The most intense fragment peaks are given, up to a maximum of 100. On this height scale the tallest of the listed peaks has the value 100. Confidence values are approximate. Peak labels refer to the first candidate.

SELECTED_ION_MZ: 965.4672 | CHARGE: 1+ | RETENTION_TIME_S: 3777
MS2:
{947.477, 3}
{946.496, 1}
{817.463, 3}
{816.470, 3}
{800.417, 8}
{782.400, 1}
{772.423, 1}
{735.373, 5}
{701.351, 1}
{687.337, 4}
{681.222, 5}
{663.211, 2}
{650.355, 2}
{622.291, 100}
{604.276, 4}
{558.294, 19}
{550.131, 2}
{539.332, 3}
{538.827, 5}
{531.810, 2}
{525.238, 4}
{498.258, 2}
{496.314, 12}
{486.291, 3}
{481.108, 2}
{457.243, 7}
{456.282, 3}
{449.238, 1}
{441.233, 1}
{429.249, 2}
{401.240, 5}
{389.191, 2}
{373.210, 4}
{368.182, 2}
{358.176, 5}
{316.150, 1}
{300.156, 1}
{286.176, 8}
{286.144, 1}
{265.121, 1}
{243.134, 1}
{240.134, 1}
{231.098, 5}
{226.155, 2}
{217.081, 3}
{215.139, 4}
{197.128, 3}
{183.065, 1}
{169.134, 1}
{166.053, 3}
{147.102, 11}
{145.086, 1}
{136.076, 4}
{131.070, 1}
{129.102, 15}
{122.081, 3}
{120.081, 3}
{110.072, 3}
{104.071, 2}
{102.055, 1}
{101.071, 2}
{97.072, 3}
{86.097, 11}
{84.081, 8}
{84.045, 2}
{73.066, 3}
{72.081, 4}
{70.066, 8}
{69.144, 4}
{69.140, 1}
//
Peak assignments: 70.066 imm. P | 72.081 imm. V | 84.045 imm. E-H2O | 86.097 imm. L/I | 102.055 imm. E | 136.076 imm. Y | 166.053 y1+ | 215.139 int(EI-CO) | 231.098 b2+ | 243.134 int(EI) | 265.121 y2+ | 358.176 int(PPY) | 441.233 b4+ | 457.243 int(PPYV) | 525.238 y4+ | 558.294 y5-CH4SO+ | 622.291 y5+ | 701.351 b6+ | 735.373 y6+ | 772.423 a7+ | 800.417 b7+
Likeliest peptide: TEIPPYVM(ox)
Certainty: confident
Alternative assignments: none in contention
Mods: oxidation on M8 | Formula: C44H68N8O14S | Calculated mass: 964.4576 Da | Error: +2.4 ppm | Intensity explained: 55% | Source protein: TM2 domain-containing protein 3 (TM2D3, Q9BRN9) | Organism: Homo sapiens | Neutral mass: 964.460 Da | Stretches of unproven order: T1-E2, P5-Y6

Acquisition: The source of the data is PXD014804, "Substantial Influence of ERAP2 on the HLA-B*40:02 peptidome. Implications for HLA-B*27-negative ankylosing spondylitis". The sample under study is from Homo sapiens. Sample conditions: strain: HMy2.C1R transfected with HLA-B*40:02; material: B lymphoblastoid cells; extract: HLA class I-bound peptides (W6/32 immunoaffinity, acid elution). Note that the peptides were measured with no protease digestion. The instrument was Q Exactive, and the fragmentation method was HCD.